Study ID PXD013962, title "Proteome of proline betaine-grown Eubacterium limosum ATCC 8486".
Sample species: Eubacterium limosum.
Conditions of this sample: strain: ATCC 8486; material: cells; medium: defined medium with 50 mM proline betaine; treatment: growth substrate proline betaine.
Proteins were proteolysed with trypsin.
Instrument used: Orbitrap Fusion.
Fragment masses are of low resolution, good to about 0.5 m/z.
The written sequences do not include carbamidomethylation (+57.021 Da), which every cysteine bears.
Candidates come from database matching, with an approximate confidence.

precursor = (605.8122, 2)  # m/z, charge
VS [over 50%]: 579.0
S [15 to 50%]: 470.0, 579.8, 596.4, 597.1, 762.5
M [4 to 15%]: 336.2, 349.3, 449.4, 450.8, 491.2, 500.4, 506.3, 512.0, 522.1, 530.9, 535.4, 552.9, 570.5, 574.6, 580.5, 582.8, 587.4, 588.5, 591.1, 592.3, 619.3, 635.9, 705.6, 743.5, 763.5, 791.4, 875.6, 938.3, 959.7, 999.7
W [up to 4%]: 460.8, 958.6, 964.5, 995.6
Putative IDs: {"GMM[+15.9949]IGITAATTK": "highly likely", "GM[+15.9949]MIGITAATTK": "less likely"}
These differ only in where the modification sits.
Chemical formula: C50H91N13O17S2; Error: +0.1 ppm; Backbone bonds with an ion: 8 of 11; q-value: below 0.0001; Observed mass: 1209.610 Da; Order not fixed by the main ion series: G1-M2, T10-K12
Marked peaks under the best match:
336.2 → b3
349.3 → y3
491.2 → y5
506.3 → b5
512.0 → y10++
619.3 → b6
705.6 → y7
762.5 → y8
791.4 → b8
875.6 → y9